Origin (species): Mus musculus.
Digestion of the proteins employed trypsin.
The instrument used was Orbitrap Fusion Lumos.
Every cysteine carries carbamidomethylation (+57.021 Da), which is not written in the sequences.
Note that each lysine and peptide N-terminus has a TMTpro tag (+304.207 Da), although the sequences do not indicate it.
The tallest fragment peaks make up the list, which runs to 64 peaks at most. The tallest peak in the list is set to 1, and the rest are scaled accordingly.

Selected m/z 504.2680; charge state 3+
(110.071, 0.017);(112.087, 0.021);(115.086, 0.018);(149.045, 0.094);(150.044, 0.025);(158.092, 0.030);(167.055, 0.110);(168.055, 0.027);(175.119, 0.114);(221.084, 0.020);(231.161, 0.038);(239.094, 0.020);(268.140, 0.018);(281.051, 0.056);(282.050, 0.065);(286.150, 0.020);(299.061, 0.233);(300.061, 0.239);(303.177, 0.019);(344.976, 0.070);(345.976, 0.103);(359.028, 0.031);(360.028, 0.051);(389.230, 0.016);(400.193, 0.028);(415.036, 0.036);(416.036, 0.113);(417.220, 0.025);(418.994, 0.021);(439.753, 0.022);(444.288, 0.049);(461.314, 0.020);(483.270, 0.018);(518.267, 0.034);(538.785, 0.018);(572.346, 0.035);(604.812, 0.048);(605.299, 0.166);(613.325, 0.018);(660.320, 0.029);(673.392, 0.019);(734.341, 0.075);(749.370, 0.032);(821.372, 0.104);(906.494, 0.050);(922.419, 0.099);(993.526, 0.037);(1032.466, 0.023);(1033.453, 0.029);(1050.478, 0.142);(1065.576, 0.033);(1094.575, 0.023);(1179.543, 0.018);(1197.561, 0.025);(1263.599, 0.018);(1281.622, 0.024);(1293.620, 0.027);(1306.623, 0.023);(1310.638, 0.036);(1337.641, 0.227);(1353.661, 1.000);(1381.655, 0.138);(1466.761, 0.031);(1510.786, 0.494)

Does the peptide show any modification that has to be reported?
No, there is none to report.

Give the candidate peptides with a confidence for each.
RQTSESTNQR
ID confidence: 0.99
Runners-up: none found

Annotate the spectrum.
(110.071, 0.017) ?;(112.087, 0.021) imm R-NH3;(115.086, 0.018) ?;(149.045, 0.094) ?;(150.044, 0.025) ?;(158.092, 0.030) y1-NH3;(167.055, 0.110) ?;(168.055, 0.027) ?;(175.119, 0.114) y1;(221.084, 0.020) ?;(231.161, 0.038) b1 2+;(239.094, 0.020) ?;(268.140, 0.018) ?;(281.051, 0.056) ?;(282.050, 0.065) ?;(286.150, 0.020) y2-NH3;(299.061, 0.233) ?;(300.061, 0.239) ?;(303.177, 0.019) y2;(344.976, 0.070) ?;(345.976, 0.103) ?;(359.028, 0.031) ?;(360.028, 0.051) ?;(389.230, 0.016) b4 2+;(400.193, 0.028) y3-NH3;(415.036, 0.036) ?;(416.036, 0.113) ?;(417.220, 0.025) y3;(418.994, 0.021) ?;(439.753, 0.022) ?;(444.288, 0.049) ?;(461.314, 0.020) b1;(483.270, 0.018) ?;(518.267, 0.034) y4;(538.785, 0.018) b7-H2O 2+;(572.346, 0.035) b2-NH3;(604.812, 0.048) b8 2+;(605.299, 0.166) y5;(613.325, 0.018) ?;(660.320, 0.029) ?;(673.392, 0.019) b3-NH3;(734.341, 0.075) y6;(749.370, 0.032) ?;(821.372, 0.104) y7;(906.494, 0.050) b5;(922.419, 0.099) y8;(993.526, 0.037) b6;(1032.466, 0.023) y9-H2O;(1033.453, 0.029) y9-NH3;(1050.478, 0.142) y9;(1065.576, 0.033) ?;(1094.575, 0.023) b7;(1179.543, 0.018) ?;(1197.561, 0.025) ?;(1263.599, 0.018) ?;(1281.622, 0.024) ?;(1293.620, 0.027) ?;(1306.623, 0.023) ?;(1310.638, 0.036) ?;(1337.641, 0.227) ?;(1353.661, 1.000) ?;(1381.655, 0.138) ?;(1466.761, 0.031) ?;(1510.786, 0.494) prec

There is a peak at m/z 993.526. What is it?
The identity of the m/z 993.526 peak is b6: the first 6 residues (RQTSES), charge 1+.

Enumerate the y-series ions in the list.
y1, y2, y3, y4, y5, y6, y7, y8 and y9.

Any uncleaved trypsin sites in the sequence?
The missed-cleavage count is 1, with no cut after R1.